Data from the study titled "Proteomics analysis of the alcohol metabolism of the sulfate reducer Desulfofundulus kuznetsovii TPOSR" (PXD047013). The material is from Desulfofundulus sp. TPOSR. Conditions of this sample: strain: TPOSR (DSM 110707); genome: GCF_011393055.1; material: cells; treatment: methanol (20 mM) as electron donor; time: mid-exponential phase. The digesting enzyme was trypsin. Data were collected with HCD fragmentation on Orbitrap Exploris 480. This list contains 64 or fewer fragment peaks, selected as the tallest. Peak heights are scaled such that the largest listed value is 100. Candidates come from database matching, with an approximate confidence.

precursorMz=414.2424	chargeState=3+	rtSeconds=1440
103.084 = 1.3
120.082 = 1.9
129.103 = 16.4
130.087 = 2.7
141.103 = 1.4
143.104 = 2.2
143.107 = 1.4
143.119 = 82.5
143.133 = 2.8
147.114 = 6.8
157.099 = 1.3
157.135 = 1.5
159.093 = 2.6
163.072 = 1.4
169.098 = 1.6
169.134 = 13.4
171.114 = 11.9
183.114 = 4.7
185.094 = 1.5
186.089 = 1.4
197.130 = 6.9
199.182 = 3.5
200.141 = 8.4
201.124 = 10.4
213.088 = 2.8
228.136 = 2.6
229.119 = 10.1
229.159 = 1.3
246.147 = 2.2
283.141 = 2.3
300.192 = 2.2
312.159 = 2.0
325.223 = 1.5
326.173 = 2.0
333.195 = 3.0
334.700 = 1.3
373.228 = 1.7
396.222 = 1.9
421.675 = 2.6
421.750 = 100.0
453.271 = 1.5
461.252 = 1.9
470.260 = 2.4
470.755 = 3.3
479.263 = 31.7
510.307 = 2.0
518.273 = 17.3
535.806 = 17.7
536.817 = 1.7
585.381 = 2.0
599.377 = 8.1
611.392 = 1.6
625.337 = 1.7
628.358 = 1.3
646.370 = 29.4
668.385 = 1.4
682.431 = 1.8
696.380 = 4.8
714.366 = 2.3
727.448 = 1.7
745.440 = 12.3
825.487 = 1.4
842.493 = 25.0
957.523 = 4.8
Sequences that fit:
1. GLIDPVKGQWK [0.99]
Modifications: none
Theoretical neutral mass: 1239.6976 Da
Error: +6.3 ppm
Precursor neutral mass: 1239.705 Da
Peptide ends: one end was not made by the enzyme
Order taken from the database: G1-L2
Peak identities: y1 147.114, y2 333.195, y3 461.252, y4 518.273, y5 646.370, y6 745.440, y6++ 373.228, y7 842.493, y7++ 421.750, y8 957.523, y8++ 479.263, y9++ 535.806, b2 171.114, y1-H2O 129.103, y1-NH3 130.087, y8-H2O++ 470.260, y8-NH3++ 470.755, a2 143.119, internal PV-CO 169.134, internal DP-CO 185.094, internal GQ 186.089, internal PV 197.130, internal ID-CO 201.124, internal DP 213.088, internal ID 229.119, internal DPV 312.159, internal PVK 325.223, internal IDP 326.173, internal PVKGQ 510.307, imm W 159.093